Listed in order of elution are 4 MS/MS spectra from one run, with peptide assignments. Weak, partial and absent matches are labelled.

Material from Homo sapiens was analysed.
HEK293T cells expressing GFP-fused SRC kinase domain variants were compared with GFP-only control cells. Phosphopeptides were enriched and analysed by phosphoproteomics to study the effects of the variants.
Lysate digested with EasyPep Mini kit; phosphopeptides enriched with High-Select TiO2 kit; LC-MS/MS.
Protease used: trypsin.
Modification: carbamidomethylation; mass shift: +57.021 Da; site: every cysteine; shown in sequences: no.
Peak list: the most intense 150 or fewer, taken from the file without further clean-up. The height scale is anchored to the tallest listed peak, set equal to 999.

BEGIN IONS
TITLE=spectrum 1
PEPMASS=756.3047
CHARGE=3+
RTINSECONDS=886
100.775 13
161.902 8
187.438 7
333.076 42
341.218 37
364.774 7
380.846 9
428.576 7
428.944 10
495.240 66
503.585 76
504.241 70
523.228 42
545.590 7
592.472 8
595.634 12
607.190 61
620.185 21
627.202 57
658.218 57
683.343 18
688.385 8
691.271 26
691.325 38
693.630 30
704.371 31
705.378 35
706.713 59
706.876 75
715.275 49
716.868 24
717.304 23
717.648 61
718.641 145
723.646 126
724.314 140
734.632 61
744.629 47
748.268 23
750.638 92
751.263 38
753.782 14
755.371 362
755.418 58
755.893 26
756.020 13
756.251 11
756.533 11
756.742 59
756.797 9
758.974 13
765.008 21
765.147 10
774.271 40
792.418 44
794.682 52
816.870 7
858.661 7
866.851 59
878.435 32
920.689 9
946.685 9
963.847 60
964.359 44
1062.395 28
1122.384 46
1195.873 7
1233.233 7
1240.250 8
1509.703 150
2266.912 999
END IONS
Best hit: GRGPS(ph)PEGSS(ph)STESSPEHPPK
Probability correct: 25%
Alternative assignments: GRGPS(ph)PEGSSS(ph)TESSPEHPPK - 25%; GRGPS(ph)PEGS(ph)SSTESSPEHPPK - 20%; GRGPS(ph)PEGSSST(ph)ESSPEHPPK - 10%
Positional isomers that this scan does not fully resolve.
Peak assignments, assuming the first: 341.218 [y3+], 495.240 [y9-H2O++], 504.241 [y9++], 704.371 [y6+], 723.646 [p-H3PO4+++], 866.851 [y16++], 878.435 [y8+], 963.847 [b18++]

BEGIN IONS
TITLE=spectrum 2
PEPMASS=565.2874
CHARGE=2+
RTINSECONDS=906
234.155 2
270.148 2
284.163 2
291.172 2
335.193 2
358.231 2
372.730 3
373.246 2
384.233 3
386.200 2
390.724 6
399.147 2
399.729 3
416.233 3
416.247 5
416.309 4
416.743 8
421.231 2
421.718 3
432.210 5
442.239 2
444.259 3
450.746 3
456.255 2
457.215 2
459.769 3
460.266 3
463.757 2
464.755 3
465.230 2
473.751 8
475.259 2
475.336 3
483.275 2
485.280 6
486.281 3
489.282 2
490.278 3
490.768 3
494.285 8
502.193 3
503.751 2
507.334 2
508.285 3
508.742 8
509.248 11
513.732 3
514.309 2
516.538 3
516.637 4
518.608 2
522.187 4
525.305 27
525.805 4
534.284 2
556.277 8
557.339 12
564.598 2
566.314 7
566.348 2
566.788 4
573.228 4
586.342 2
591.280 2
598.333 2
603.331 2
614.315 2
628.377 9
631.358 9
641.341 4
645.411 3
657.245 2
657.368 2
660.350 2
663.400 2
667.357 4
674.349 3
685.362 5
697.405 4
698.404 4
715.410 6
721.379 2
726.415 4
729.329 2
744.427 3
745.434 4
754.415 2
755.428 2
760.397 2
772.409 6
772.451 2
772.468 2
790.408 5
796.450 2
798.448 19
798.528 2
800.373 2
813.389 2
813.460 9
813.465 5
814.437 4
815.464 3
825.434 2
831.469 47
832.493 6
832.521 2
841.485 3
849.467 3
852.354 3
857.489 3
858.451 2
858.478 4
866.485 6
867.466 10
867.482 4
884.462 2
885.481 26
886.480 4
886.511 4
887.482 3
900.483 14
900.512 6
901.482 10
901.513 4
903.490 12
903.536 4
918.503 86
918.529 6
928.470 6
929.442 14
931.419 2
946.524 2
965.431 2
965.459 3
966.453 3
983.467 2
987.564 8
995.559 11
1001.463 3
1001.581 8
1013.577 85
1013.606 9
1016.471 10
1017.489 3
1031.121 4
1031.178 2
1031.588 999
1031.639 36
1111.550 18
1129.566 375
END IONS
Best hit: LSSLRAS(ph)TSK
Probability correct: 50%
Alternative assignments: LSSLRASTS(ph)K - 20%; LSSLRAST(ph)SK - 15%
Positional isomers that this scan does not fully resolve.
Source protein: Small ribosomal subunit protein eS6 (RPS6, P62753)
Peak assignments, assuming the first: 270.148 [b3-H2O+], 335.193 [y3+], 399.729 [b8-H3PO4++], 416.233 [y8-H3PO4++], 421.718 [y7++], 465.230 [y8++], 475.259 [y5-H3PO4+], 502.193 [y4+], 508.742 [y9++], 556.277 [p-H2O++], 557.339 [b5+], 573.228 [y5+], 628.377 [b6+], 631.358 [y6-H3PO4+], 697.405 [b7-H3PO4+], 729.329 [y6+], 744.427 [y7-H3PO4+], 798.448 [b8-H3PO4+], 831.469 [y8-H3PO4+], 885.481 [b9-H3PO4+], 886.480 [b9-H3PO4+ 13C], 887.482 [b9-H3PO4+ 13C2], 918.503 [y9-H3PO4+], 929.442 [y8+], 965.459 [b9-H2O+], 983.467 [b9+], 1016.471 [y9+], 1129.566 [p+]

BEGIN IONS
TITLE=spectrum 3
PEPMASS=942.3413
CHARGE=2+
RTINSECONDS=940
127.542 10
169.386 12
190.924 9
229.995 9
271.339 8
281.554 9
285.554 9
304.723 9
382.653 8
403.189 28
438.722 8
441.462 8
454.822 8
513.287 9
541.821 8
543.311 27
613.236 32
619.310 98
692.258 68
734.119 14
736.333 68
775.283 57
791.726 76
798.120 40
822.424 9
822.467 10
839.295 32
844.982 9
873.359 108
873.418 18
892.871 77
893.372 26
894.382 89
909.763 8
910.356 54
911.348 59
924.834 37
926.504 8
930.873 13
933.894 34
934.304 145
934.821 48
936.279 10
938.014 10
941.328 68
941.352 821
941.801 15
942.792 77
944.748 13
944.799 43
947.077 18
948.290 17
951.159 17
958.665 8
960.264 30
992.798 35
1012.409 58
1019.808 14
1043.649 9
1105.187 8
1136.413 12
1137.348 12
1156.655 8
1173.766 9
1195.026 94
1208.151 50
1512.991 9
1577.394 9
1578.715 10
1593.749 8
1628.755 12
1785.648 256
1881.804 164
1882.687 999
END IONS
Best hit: MGGGGAM(ox)NM(ox)GDPYGS(ph)GGQK
Probability correct: 30%
Alternative assignments: M(ox)GGGGAMNM(ox)GDPYGS(ph)GGQK - 15%; M(ox)GGGGAM(ox)NMGDPYGS(ph)GGQK - 10%
Positional isomers that this scan does not fully resolve.
Peak assignments, assuming the first: 613.236 [y6+], 692.258 [b8+], 775.283 [b9-CH4SO+], 839.295 [b9+], 873.359 [y8+]

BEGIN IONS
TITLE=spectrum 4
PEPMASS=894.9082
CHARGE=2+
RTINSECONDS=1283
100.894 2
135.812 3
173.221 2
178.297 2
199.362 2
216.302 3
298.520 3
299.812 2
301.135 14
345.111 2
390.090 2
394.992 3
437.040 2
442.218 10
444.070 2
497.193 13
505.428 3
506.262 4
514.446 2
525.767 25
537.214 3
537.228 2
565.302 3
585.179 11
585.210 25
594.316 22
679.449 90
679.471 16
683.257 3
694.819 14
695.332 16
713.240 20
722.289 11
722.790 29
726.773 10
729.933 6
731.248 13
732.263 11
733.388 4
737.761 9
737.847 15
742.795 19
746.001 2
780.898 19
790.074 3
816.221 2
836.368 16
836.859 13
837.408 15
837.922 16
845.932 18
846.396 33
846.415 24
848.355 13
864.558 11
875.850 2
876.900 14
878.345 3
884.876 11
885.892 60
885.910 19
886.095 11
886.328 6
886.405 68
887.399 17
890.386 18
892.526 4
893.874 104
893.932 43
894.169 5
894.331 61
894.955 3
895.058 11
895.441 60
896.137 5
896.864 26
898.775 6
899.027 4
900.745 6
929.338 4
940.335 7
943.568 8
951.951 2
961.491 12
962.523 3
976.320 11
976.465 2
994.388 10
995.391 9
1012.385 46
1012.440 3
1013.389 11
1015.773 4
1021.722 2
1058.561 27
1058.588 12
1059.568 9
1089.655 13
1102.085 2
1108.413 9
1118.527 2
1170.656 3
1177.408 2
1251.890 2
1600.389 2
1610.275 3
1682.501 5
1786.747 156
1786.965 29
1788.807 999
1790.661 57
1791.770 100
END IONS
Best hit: EGEDGDQPTT(ph)PPKPLK
Probability correct: 50%
Alternative assignments: EGEDGDQPT(ph)TPPKPLK - 10%
Positional isomers that this scan does not fully resolve.
Peak assignments, assuming the first: 585.179 [b6-H2O+], 679.449 [y6+], 713.240 [b7-H2O+], 731.248 [b7+], 845.932 [p-H3PO4++], 885.910 [p-H2O++], 886.405 [p-NH3++], 929.338 [b9+], 1012.385 [b10-H3PO4+], 1013.389 [b10-H3PO4+ 13C], 1058.561 [y9+], 1059.568 [y9+ 13C], 1788.807 [p+]